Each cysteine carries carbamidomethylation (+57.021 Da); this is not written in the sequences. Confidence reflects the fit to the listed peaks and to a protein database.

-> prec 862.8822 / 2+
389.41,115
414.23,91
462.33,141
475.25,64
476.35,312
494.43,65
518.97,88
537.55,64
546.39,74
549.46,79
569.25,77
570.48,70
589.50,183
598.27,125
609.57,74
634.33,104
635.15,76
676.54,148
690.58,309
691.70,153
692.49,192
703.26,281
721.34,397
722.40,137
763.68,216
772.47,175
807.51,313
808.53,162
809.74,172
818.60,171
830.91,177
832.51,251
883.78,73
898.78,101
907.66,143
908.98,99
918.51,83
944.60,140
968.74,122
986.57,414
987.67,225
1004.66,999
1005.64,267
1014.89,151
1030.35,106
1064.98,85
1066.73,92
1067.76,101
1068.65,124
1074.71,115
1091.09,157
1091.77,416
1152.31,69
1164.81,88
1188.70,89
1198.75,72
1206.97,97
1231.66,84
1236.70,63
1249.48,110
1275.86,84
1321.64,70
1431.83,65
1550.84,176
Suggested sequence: (fo)-GSSGDSDSPGSSSLSLTR (45%) or GSSGDS(fo)DSPGSSSLSLTR (20%) or GS(fo)SGDSDSPGSSSLSLTR (15%) or GSS(fo)GDSDSPGSSSLSLTR (10%)
Localization is not certain.
From protein: SH3 and PX domain-containing protein 2A (SH3PXD2A, Q5TCZ1) | Protein positions: 637-654 | Protein's organism: Homo sapiens
Peak annotations (first sequence): y3 389.41, b5-H2O 414.23, y4 476.35, y11-H2O++ 537.55, y11++ 546.39, y5 589.50, b7 634.33, y6 676.54, b8-H2O 703.26, b8 721.34, b8 isotope 722.40, y7 763.68, b9 818.60, y8-H2O 832.51, y9 907.66, y10 1004.66, y10 isotope 1005.64, y11-NH3 1074.71, y11 1091.77, y12-H2O 1188.70, y12 1206.97, b14-H2O 1231.66, b14 1249.48, b16-H2O 1431.83, b17 1550.84

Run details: The sample was sourced from Homo sapiens. BioID proximity biotinylation was used to map the in-cell neighbours of the invadopodia protein Tks5 in MDA-MB-231 breast cancer cells seeded on gelatin. Biotinylated proteins captured from cells expressing full-length Tks5-BirA*, PX-domain-deleted Tks5-BirA* (short form, not localized to invadopodia) or BirA* alone were compared by label-free quantification, with biological duplicates each injected three times. Conditions of this sample: strain: MDA-MB-231; material: cells; extract: avidin pulldown of biotinylated proteins. The protease here was trypsin. Source instrument: LTQ Orbitrap Velos. MS2 resolution: low (0.5 m/z tolerance).